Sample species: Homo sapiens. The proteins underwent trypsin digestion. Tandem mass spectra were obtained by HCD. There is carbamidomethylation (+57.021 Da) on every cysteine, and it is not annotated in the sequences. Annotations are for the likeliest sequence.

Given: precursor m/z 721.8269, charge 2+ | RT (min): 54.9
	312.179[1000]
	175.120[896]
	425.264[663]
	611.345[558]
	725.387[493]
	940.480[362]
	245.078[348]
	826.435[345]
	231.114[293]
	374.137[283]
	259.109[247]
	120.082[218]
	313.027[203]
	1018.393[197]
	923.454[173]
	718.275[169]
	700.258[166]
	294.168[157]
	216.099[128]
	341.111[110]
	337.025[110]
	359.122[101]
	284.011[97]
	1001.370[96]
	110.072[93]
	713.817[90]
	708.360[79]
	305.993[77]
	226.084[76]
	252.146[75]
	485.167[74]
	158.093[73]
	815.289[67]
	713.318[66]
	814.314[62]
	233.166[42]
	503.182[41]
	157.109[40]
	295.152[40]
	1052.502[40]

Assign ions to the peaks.
175.120 is y1 +R, 312.179 is y2 +H, 425.264 is y3 +L, 611.345 is y4 +W, 725.387 is y5 +N, 826.435 is y6 +T, 940.480 is y7 +N, 259.109 is b2 +[Gln->pyro-Glu]-QF, 374.137 is b3 +D, 503.182 is b4 +E, 718.275 is b6 +NT, 1018.393 is b8 +NW, 157.109 is y1-H2O, 158.093 is y1-NH3, 294.168 is y2-H2O, 295.152 is y2-NH3, 708.360 is y5-NH3, 923.454 is y7-NH3, 1052.502 is y8-NH3, 485.167 is b4-H2O, 700.258 is b6-H2O, 815.289 is b7-NH3, 1001.370 is b8-NH3, 231.114 is a2, 713.318 is p-NH3(2+), 216.099 is int. NT, 245.078 is int. DE, 341.111 is int. DEN-H2O, 359.122 is int. DEN, 110.072 is imm(H), 120.082 is imm(F), 713.817 is p-NH3(2+) iso1

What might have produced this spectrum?
[Gln->pyro-Glu]-QFDENTNWLHR
Reliability: firm

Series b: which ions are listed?
b2, b3, b4, b6 and b8.

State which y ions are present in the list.
y1, y2, y3, y4, y5, y6 and y7.

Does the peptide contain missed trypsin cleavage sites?
Zero missed sites.

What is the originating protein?
Kinesin-like protein KIF18A (KIF18A, Q8NI77), residues 504 to 514.